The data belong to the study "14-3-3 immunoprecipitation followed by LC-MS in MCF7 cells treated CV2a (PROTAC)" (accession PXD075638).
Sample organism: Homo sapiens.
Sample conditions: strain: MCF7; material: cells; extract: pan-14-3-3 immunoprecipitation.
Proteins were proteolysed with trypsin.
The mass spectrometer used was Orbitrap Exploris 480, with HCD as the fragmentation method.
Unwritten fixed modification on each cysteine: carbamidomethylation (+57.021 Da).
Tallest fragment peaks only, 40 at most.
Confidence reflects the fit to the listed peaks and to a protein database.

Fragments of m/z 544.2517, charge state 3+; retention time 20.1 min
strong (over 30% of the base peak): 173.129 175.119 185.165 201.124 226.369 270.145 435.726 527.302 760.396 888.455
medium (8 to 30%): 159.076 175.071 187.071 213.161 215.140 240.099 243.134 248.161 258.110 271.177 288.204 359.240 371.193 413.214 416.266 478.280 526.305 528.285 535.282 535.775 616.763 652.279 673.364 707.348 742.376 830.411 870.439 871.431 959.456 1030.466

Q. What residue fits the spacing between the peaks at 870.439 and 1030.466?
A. The spacing of 160.027 matches cysteine (C) with carbamidomethylation, whose residue mass is 160.031.

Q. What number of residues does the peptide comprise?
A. The peptide has 14 residues.

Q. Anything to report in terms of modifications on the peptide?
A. Yes, record deamidation on N5.

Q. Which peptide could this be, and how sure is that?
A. VLDAN[Deamidated]SCQSELHEK, probable

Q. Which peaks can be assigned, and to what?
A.
a2+ 185.165
b2+ 213.161
y3+ 413.214
y7++ 435.726
y4+ 526.305
y10++ 616.763
y11++ 652.279
y6+ 742.376
y7+ 870.439
y8+ 1030.466